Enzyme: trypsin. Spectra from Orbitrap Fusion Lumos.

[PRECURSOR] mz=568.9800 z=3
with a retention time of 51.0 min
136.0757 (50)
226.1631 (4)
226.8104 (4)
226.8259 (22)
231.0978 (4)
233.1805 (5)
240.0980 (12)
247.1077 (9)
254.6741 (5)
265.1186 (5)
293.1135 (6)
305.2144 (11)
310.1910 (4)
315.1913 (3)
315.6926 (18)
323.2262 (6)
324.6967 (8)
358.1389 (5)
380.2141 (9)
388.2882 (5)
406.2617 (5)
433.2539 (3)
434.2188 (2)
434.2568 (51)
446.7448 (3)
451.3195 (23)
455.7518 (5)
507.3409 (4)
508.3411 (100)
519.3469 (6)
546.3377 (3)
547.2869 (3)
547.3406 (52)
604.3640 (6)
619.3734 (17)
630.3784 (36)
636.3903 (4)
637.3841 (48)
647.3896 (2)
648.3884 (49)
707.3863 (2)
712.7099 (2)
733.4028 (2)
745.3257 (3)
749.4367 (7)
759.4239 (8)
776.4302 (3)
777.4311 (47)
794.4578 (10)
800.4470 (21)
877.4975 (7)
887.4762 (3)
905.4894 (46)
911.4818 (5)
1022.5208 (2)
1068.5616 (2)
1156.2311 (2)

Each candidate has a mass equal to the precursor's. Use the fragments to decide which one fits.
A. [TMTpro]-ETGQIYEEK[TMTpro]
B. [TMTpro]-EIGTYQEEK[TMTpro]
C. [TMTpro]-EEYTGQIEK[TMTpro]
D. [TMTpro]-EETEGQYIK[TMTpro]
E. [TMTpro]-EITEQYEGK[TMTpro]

Choice E ([TMTpro]-EITEQYEGK[TMTpro]). Tally of matched b and y ions: 3 for A, 5 for B, 3 for C, 3 for D and 12 for E.

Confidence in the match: confident
Marked peaks: [(451.3195, "y(1)"), (226.1631, "y(1)++"), (508.3411, "y(2)"), (254.6741, "y(2)++"), (637.3841, "y(3)"), (800.4470, "y(4)"), (434.2568, "b(1)"), (547.3406, "b(2)"), (648.3884, "b(3)"), (777.4311, "b(4)"), (905.4894, "b(5)"), (1068.5616, "b(6)"), (619.3734, "y(3)-H2O"), (310.1910, "y(3)-H2O++"), (911.4818, "y(5)-NH3"), (455.7518, "y(5)-H2O++"), (630.3784, "b(3)-H2O"), (759.4239, "b(4)-H2O"), (887.4762, "b(5)-H2O"), (406.2617, "a(1)"), (519.3469, "a(2)"), (749.4367, "a(4)"), (877.4975, "a(5)"), (231.0978, "internal TE"), (265.1186, "internal YE-CO"), (293.1135, "internal YE"), (136.0757, "Y immonium"), (305.2144, "whole tag")]